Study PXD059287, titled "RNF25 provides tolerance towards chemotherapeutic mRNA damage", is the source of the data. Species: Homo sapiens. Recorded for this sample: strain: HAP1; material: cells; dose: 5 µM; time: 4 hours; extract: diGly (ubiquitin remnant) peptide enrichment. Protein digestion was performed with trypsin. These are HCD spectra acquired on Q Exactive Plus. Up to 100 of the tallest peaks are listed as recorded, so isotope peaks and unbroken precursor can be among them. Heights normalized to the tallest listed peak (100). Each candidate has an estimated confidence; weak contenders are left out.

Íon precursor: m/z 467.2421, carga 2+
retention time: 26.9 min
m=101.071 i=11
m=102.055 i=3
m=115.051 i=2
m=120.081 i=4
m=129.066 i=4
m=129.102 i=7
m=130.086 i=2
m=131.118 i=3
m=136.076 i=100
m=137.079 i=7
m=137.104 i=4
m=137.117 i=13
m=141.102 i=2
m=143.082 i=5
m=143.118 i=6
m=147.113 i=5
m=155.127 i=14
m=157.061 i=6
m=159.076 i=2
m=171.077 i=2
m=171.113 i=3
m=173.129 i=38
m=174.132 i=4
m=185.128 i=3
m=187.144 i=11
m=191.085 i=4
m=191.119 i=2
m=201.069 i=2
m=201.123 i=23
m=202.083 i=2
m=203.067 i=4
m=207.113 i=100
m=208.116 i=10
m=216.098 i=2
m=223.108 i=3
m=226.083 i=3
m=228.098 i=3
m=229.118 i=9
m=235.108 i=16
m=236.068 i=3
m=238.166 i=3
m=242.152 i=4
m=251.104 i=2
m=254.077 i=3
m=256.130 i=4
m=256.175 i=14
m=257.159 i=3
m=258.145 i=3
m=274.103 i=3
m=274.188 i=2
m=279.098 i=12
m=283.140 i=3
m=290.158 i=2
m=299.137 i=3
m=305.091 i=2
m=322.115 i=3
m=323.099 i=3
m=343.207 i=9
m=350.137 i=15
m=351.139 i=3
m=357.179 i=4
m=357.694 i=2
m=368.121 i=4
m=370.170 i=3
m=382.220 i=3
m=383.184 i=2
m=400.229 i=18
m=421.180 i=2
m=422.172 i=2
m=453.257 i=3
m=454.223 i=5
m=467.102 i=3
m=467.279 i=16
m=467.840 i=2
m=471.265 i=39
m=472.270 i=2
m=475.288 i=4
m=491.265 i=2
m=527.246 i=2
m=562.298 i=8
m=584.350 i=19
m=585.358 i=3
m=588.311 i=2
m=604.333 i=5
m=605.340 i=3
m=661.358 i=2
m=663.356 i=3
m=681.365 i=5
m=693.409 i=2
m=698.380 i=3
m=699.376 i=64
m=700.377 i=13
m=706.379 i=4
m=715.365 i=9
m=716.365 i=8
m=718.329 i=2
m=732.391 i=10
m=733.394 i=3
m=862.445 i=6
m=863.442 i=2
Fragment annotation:
| m/z | ion |
|---|---|
| 155.127 | y(1) |
| 256.175 | y(2) |
| 343.207 | y(3) |
| 400.229 | y(4) |
| 471.265 | y(5) |
| 584.350 | y(6) |
| 699.376 | y(7) |
| 862.445 | y(8) |
| 235.108 | b(2) |
| 350.137 | b(3) |
| 137.117 | y(1)-18 |
| 238.166 | y(2)-18 |
| 382.220 | y(4)-18 |
| 453.257 | y(5)-18 |
| 681.365 | y(7)-18 |
| 207.113 | a(2) |
| 101.071 | int AG-28 |
| 129.066 | int AG |
| 185.128 | int IA |
| 201.123 | int DI-28 |
| 216.098 | int AGS |
| 229.118 | int DI |
| 242.152 | int IAG |
| 251.104 | int YD-28 |
| 279.098 | int YD |
| 357.179 | int DIAG |
| 136.076 | immonium Y |
| 137.079 | immonium Y 13C |
| 208.116 | a(2) 13C |
| 351.139 | b(3) 13C |
| 472.270 | y(5) 13C |
| 585.358 | y(6) 13C |
| 700.377 | y(7) 13C |
| 863.442 | y(8) 13C |
Assignment: AYDIAGSTK[Label:13C(6)15N(2)] (prob. 0.99)
Chemical formula: C34[13C]6H64N8[15N]2O15 | Explained intensity: 66% | Protein: DNA topoisomerase 2-alpha (TOP2A, P11388) | Species: Homo sapiens | Order taken from the database: none